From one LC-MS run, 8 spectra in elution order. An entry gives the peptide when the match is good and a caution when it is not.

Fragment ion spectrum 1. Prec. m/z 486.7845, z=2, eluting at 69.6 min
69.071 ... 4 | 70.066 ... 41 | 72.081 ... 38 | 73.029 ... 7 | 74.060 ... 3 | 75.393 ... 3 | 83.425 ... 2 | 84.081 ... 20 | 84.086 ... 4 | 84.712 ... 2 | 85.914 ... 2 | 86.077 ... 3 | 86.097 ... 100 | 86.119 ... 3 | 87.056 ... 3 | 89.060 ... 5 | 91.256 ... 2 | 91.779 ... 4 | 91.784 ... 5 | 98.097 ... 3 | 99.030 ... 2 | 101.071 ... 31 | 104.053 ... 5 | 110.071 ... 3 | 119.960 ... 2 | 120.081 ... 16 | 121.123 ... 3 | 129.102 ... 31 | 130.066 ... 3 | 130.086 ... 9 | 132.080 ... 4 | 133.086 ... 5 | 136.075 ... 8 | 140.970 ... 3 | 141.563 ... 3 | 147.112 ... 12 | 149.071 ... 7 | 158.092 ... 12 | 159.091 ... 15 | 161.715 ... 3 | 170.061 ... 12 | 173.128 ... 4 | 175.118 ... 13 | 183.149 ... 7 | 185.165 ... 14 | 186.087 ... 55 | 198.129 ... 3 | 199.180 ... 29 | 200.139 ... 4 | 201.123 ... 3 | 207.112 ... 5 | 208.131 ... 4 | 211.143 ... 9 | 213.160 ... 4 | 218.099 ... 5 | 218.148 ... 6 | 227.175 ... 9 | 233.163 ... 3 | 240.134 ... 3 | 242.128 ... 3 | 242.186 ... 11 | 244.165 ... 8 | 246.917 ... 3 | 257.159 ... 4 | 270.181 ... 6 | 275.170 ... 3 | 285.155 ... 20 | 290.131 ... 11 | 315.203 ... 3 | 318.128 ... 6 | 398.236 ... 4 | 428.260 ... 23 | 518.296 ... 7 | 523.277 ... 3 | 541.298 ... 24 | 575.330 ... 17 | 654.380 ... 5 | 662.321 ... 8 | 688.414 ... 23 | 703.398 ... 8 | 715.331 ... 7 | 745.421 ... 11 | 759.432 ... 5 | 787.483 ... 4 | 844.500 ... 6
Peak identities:
m/z 175.12: y1
m/z 428.26: y4
m/z 575.33: y5
m/z 688.41: y6
m/z 787.48: y7
m/z 844.50: y8
m/z 186.09: b2
m/z 285.16: b3
m/z 398.24: b4
m/z 101.07: a1
m/z 158.09: a2
m/z 257.16: a3
m/z 185.17: int. VI-CO
m/z 213.16: int. VI
m/z 270.18: int. GVI
m/z 70.07: imm(P)
m/z 72.08: imm(V)
m/z 86.10: imm(L/I)
m/z 120.08: imm(F)
Peptide call: [Carbamidomethyl]-AGVIFPVGR
Est. probability: 0.85
Runners-up: none

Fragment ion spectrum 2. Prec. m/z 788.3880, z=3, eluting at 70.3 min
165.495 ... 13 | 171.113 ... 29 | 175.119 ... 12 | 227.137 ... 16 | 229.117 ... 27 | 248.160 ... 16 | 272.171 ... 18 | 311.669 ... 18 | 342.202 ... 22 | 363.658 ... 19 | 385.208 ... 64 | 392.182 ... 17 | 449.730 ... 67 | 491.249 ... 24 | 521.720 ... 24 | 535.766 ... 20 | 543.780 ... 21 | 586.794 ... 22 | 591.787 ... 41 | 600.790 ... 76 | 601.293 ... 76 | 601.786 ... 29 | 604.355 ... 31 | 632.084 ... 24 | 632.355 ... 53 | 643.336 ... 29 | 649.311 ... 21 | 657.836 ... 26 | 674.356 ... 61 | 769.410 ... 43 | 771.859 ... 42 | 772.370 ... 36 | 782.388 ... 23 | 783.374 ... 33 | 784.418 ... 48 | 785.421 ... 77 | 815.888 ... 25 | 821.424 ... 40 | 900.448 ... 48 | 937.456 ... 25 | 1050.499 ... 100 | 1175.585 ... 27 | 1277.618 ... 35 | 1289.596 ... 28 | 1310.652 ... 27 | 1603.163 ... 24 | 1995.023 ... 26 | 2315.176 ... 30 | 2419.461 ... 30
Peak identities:
m/z 175.12: y1
m/z 674.36: y7
m/z 821.42: y8
m/z 1050.50: y10
m/z 1277.62: y12
m/z 632.36: b5
m/z 769.41: b6
m/z 385.21: b6²⁺
m/z 449.73: b7²⁺
m/z 600.79: b10²⁺
m/z 771.86: b13²⁺
m/z 491.25: b8-H2O²⁺
m/z 591.79: b10-H2O²⁺
m/z 604.36: a5
m/z 782.39: p-H2O³⁺
m/z 171.11: int. VA
m/z 601.29: b10²⁺+i
Peptide call: [Carbamidomethyl]-RLTGFHETSNINDFSAGVANR
Est. probability: 0.35
Runners-up: none

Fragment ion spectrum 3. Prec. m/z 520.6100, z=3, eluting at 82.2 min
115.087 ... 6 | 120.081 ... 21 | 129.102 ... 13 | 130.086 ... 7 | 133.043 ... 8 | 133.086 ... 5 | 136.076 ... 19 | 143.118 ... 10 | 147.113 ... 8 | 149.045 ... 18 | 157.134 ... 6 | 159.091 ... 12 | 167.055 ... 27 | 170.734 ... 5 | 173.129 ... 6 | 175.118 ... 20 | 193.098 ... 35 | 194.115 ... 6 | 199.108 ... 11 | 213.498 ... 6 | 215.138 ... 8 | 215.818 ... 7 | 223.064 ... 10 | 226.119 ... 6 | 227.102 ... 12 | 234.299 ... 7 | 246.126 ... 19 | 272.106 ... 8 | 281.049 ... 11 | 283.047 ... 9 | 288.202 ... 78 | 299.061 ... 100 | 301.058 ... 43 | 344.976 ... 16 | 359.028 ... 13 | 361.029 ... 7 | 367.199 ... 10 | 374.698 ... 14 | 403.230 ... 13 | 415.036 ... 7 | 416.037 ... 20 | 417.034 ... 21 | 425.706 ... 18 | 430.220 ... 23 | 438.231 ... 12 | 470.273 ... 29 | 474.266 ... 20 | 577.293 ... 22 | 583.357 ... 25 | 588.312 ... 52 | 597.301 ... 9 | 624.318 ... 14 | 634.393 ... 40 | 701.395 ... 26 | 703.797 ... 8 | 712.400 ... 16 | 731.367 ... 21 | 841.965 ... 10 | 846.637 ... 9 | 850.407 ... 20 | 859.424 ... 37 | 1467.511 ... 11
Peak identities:
m/z 175.12: y1
m/z 288.20: y2
m/z 403.23: y3
m/z 474.27: y4
m/z 588.31: y5
m/z 701.40: y6
m/z 430.22: b3
m/z 577.29: b4
m/z 731.37: b6
m/z 859.42: b7
m/z 133.04: a1
m/z 246.13: a2
m/z 120.08: imm(F)
Peptide call: C[Carbamidomethyl]LRFPGQLNADLR
Est. probability: 0.99
Runners-up: none

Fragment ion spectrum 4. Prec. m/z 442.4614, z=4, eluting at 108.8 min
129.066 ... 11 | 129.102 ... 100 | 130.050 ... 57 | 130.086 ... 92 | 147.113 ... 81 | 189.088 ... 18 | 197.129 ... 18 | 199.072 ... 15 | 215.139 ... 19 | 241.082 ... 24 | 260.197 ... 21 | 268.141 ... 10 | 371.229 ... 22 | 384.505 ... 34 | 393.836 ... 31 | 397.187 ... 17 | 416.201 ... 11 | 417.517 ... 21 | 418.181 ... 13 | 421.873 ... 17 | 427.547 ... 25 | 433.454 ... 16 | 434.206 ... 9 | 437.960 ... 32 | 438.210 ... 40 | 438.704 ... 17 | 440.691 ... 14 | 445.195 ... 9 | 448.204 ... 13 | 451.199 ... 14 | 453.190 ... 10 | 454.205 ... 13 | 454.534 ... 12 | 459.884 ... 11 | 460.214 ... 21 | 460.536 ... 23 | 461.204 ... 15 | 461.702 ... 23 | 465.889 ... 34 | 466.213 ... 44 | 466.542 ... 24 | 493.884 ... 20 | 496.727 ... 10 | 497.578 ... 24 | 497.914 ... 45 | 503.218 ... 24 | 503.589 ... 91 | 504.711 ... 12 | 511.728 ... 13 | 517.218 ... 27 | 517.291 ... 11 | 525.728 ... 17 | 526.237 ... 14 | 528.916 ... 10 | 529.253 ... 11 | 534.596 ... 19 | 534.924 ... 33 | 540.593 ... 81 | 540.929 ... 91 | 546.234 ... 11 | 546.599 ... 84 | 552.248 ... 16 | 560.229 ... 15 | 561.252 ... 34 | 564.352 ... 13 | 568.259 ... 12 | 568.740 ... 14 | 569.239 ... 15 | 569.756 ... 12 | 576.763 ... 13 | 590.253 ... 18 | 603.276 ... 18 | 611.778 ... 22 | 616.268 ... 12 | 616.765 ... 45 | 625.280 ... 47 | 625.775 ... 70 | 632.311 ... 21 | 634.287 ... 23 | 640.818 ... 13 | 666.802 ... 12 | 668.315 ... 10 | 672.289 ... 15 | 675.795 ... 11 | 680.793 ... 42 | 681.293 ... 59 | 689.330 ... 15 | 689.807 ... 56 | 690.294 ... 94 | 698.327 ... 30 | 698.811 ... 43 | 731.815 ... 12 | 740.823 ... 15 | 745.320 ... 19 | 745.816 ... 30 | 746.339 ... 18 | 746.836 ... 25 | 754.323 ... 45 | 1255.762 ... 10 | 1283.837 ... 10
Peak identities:
m/z 147.11: y1
m/z 260.20: y2
m/z 517.29: y4
m/z 461.70: b7²⁺
m/z 525.73: b8²⁺
m/z 590.25: b9²⁺
m/z 625.78: b10²⁺
m/z 690.29: b11²⁺
m/z 754.32: b12²⁺
m/z 129.10: y1-H2O
m/z 130.09: y1-NH3
m/z 371.23: y3-NH3
m/z 199.07: b2-H3PO4
m/z 668.32: b6-H3PO4
m/z 453.19: b7-NH3²⁺
m/z 517.22: b8-NH3²⁺
m/z 616.77: b10-H2O²⁺
m/z 681.29: b11-H2O²⁺
m/z 745.32: b12-H2O²⁺
m/z 745.82: b12-NH3²⁺
m/z 437.96: p-H2O⁴⁺
m/z 438.21: p-NH3⁴⁺
Peptide call: S[Phospho]ELDQLRQEAEQLK
Est. probability: 0.80
Runners-up: none

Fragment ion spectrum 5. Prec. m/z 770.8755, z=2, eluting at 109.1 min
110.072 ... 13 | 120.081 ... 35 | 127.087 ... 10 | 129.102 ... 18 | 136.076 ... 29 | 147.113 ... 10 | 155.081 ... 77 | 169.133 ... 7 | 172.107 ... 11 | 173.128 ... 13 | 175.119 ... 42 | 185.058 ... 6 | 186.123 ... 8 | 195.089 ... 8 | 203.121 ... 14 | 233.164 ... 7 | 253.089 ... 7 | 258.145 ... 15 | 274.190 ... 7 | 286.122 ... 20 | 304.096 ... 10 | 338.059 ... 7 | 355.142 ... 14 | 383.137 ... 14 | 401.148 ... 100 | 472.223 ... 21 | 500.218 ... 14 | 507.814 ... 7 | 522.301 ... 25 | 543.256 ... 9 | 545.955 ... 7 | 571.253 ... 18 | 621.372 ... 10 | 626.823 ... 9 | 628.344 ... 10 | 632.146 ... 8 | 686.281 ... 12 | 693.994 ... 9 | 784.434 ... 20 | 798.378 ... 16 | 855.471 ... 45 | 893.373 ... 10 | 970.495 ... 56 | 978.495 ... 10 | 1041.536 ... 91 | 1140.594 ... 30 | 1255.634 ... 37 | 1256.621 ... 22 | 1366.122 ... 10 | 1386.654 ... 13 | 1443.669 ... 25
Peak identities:
m/z 175.12: y1
m/z 274.19: y2
m/z 522.30: y4
m/z 621.37: y5
m/z 784.43: y6
m/z 855.47: y7
m/z 970.50: y8
m/z 1041.54: y9
m/z 1140.59: y10
m/z 1255.63: y11
m/z 155.08: b2
m/z 286.12: b3
m/z 401.15: b4
m/z 500.22: b5
m/z 571.25: b6
m/z 686.28: b7
m/z 383.14: b4-H2O
m/z 127.09: a2
m/z 472.22: a5
m/z 543.26: a6
m/z 304.10: int. GMD
m/z 120.08: imm(F)
m/z 136.08: imm(Y)
Peptide call: PGMDVADAYVTFVR
Est. probability: 0.99
Runners-up: none

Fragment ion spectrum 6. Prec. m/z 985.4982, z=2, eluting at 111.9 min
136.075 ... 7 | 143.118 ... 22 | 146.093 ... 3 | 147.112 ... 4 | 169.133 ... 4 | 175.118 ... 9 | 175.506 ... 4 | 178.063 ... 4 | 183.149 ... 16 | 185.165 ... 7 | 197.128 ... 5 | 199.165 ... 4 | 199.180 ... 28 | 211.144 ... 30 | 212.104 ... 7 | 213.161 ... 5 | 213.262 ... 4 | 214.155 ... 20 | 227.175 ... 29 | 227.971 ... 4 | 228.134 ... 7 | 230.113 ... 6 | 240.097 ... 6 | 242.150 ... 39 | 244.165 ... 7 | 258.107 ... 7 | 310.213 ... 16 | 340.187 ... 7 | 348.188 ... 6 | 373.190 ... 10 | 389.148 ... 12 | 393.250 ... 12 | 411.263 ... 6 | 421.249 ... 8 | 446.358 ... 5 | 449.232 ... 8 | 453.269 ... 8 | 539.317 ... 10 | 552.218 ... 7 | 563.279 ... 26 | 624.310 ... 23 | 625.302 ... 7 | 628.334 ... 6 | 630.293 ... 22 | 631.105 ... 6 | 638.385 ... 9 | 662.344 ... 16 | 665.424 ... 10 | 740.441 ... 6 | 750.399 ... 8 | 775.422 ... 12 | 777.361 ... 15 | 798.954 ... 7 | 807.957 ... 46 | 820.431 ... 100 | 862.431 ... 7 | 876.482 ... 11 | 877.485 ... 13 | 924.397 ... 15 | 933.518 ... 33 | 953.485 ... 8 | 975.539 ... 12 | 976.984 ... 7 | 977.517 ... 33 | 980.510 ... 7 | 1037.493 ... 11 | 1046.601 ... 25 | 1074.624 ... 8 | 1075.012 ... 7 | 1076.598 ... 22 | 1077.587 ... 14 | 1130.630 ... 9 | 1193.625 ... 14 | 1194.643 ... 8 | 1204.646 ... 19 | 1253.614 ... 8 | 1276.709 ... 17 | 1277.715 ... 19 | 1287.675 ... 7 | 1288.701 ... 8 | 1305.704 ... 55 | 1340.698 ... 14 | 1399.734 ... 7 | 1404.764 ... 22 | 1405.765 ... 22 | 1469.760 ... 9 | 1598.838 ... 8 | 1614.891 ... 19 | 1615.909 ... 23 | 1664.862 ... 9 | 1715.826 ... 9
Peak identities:
m/z 175.12: y1
m/z 624.31: y6
m/z 820.43: y8
m/z 933.52: y9
m/z 1046.60: y10
m/z 1193.63: y11
m/z 1340.70: y12
m/z 1469.76: y13
m/z 242.15: b2
m/z 373.19: b3
m/z 630.29: b5
m/z 777.36: b6
m/z 924.40: b7
m/z 1037.49: b8
m/z 1276.71: y12-CH4SO
m/z 662.34: y12-NH3²⁺
m/z 143.12: a1
m/z 214.16: a2
m/z 976.98: p-NH3²⁺
m/z 228.13: int. VGA
m/z 310.21: int. LPV
m/z 389.15: int. MQE
m/z 1277.72: y12-CH4SO+i
Peptide call: [Carbamidomethyl]-LAMQEFM[Oxidation]ILPVGASSFR
Est. probability: 0.70
Runners-up: none

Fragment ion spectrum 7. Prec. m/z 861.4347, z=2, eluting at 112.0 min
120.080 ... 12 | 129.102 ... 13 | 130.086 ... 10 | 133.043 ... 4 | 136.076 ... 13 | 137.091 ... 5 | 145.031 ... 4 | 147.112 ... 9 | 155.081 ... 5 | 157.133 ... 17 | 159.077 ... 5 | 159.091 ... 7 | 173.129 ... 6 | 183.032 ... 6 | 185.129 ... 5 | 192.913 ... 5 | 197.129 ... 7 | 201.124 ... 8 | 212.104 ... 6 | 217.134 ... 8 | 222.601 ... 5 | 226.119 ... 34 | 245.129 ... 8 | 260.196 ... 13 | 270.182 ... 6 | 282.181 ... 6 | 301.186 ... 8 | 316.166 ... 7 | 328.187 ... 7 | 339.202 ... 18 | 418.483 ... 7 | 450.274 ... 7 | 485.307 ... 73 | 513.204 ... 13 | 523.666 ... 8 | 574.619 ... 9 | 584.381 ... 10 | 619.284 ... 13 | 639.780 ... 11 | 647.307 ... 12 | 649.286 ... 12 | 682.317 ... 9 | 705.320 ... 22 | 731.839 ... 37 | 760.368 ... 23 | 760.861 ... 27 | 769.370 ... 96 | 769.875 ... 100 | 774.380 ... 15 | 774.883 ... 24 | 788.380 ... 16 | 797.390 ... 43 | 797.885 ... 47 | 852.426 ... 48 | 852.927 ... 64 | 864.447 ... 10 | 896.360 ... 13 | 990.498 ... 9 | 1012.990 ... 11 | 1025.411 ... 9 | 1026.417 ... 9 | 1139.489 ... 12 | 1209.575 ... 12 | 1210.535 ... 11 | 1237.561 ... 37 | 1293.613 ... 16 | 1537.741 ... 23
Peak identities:
m/z 147.11: y1
m/z 260.20: y2
m/z 485.31: y4
m/z 584.38: y5
m/z 864.45: y7
m/z 1293.61: y10
m/z 647.31: y10²⁺
m/z 1537.74: y12
m/z 769.37: y12²⁺
m/z 185.13: b2
m/z 282.18: b3
m/z 1025.41: b8
m/z 1237.56: b10
m/z 129.10: y1-H2O
m/z 130.09: y1-NH3
m/z 760.37: y12-H2O²⁺
m/z 760.86: y12-NH3²⁺
m/z 157.13: a2
m/z 852.43: p-H2O²⁺
m/z 852.93: p-NH3²⁺
m/z 197.13: int. VP
m/z 217.13: int. PF-CO
m/z 226.12: int. PQ
m/z 245.13: int. PF
m/z 339.20: int. PQI
m/z 120.08: imm(F)
m/z 159.09: imm(W)
m/z 769.88: y12²⁺+i
m/z 1026.42: b8+i
Peptide call: ALPFWNEEIVPQIK and a calcium ion in place of two protons (+37.947 Da), position not fixed by the fragments
Est. probability: 0.90
Runners-up: none

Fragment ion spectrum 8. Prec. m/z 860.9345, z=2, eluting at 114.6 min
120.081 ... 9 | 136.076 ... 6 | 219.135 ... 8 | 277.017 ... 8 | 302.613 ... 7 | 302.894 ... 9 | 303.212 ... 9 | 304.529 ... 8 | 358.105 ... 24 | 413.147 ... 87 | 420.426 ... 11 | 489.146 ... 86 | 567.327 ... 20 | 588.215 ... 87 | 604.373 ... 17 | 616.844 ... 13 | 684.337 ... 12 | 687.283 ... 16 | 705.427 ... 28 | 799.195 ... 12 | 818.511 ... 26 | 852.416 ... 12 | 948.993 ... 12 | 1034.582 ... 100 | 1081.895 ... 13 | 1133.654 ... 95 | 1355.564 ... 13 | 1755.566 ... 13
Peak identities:
m/z 303.21: y2
m/z 604.37: y5
m/z 705.43: y6
m/z 818.51: y7
m/z 1034.58: y9
m/z 1133.65: y10
m/z 567.33: y10²⁺
m/z 358.11: b3
m/z 489.15: b4
m/z 588.22: b5
m/z 687.28: b6
m/z 852.42: p-NH3²⁺
Peptide call: C[Pyro-carbamidomethyl]VDMVVSELTSTIRK
Est. probability: 0.70
Runners-up: none

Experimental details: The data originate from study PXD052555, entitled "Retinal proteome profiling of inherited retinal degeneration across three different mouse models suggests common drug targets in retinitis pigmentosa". Organism(s): Mus musculus. Sample conditions: material: retina; genotype: wild type; health: healthy; time: postnatal day 38; setting: dark rearing to postnatal day 28, then cyclic light rearing for 9 days; sex: male. Protease used: trypsin. Acquisition details: instrument Q Exactive, fragmentation HCD.